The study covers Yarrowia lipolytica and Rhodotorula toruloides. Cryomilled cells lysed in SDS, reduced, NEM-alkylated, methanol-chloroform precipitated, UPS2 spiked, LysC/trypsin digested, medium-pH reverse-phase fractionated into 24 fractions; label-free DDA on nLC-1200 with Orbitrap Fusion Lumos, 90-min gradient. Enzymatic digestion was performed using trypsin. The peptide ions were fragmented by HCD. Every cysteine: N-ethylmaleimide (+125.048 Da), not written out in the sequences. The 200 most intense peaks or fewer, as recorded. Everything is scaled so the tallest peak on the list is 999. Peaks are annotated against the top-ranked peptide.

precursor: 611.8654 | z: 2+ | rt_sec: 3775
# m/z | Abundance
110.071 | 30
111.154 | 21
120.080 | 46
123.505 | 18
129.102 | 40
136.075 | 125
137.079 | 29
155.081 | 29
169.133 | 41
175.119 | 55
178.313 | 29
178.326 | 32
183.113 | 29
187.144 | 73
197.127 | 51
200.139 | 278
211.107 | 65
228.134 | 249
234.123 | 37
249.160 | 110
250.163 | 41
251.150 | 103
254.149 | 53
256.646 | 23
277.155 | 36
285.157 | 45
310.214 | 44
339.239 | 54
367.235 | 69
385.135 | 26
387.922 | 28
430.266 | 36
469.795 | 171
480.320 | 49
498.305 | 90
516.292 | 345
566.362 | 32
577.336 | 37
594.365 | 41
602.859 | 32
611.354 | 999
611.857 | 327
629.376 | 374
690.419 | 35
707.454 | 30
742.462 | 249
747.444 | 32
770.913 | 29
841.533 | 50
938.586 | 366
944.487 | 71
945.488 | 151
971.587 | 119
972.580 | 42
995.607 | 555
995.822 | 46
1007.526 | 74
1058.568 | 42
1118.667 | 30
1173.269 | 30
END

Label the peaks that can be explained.
int. GP at 155.081; y1 at 175.119; a2 at 200.139; b2-17 at 211.107; b2 at 228.134; int. GPV at 254.149; b3 at 285.157; int. PVI at 310.214; int. LGPV at 367.235; y10(2+) at 469.795; int. PVILG at 480.320; y11(2+) at 498.305; y6 at 516.292; b6-17 at 577.336; b6 at 594.365; p-18(2+) at 602.859; y7 at 629.376; b7-17 at 690.419; b7 at 707.454; y8 at 742.462; b8-17 at 747.444; y9 at 841.533; y10 at 938.586; y11 at 995.607

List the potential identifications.
NLGPVILGAAAAR (confidence 99%)

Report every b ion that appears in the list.
b2, b3, b6 and b7.

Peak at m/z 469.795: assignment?
m/z 469.795 is labelled y10(2+), which refers to the last 10 residues (PVILGAAAAR), charge 2+.